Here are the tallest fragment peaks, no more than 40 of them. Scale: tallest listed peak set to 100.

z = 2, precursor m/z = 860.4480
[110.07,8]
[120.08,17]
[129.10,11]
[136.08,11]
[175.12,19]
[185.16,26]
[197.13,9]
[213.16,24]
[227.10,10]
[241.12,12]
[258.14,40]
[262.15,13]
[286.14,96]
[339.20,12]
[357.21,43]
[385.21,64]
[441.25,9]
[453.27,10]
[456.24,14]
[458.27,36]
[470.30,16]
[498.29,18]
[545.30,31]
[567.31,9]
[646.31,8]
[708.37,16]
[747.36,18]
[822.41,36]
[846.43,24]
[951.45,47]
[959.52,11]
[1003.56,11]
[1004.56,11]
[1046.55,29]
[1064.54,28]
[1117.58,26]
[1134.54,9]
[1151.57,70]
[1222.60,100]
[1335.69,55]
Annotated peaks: 175.12 -> y1, 262.15 -> y2, 458.27 -> y4, 545.30 -> y5, 708.37 -> y6, 822.41 -> y7, 951.45 -> y8, 1064.54 -> y9, 1151.57 -> y10, 1222.60 -> y11, 1335.69 -> y12, 286.14 -> b3, 385.21 -> b4, 498.29 -> b5, 441.25 -> y4-NH3, 1134.54 -> y10-NH3, 258.14 -> a3, 357.21 -> a4, 470.30 -> a5, 185.16 -> int. LV-CO, 197.13 -> int. PV, 213.16 -> int. LV, 136.08 -> Imm-Y
Peptide call: N[Deamidated]GLVIASLENYSPVSR, secure
Formula: C75H122N20O26 | Calculated monoisotopic mass: 1718.8839 Da | Explained intensity: 77% | Observed mass: 1718.881 Da | Residues whose order the peaks leave open: N1-L3, P13-V14

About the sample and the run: Species sampled: Homo sapiens. Conditions of this sample: run type: fraction series; strain: MHCC97H; material: cells; health: hepatocellular carcinoma; method: Q Exactive, data-dependent LC-MS/MS. Fragmentation | HCD.